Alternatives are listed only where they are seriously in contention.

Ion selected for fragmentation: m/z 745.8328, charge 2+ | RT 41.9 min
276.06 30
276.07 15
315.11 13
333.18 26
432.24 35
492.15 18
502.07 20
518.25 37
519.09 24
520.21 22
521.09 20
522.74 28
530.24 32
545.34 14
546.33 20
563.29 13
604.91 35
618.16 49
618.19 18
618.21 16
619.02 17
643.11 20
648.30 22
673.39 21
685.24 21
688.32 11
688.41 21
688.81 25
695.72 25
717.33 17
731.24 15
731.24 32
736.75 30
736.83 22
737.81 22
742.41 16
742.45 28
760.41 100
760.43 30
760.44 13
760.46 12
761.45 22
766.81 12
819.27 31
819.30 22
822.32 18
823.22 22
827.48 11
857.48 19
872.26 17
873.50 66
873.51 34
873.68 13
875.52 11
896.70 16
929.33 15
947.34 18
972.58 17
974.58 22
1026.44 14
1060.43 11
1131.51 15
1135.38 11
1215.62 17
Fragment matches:
- b2, 276.07
- y4, 432.24
- b3, 519.09
- y5, 545.34
- b4, 618.16
- y6, 673.39
- y11^2+, 688.32
- b5, 731.24
- prec-H2O^2+, 736.83
- y7-H2O, 742.41
- y7, 760.41
- y8, 873.50
- b7-NH3, 929.33
- y9, 972.58
- y10, 1215.62
Candidate: DC(cam)Y(ph)VLSQLVGEK
ID confidence: firm
Modified residues: carbamidomethylation on C2 and phosphorylation on Y3 | Molecular formula: C61H100N15O24PS | Mass error: -0.9 ppm | Cleavages seen: 8 of 11 | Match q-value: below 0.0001 | Order not shown by the fragments: V9-K12

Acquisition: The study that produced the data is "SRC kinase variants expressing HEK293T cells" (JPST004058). This sample is of Homo sapiens origin. Conditions of this sample: strain: HEK293T; material: cell lysate; extract: TiO2 phosphopeptide enrichment. Protease for the digest: trypsin.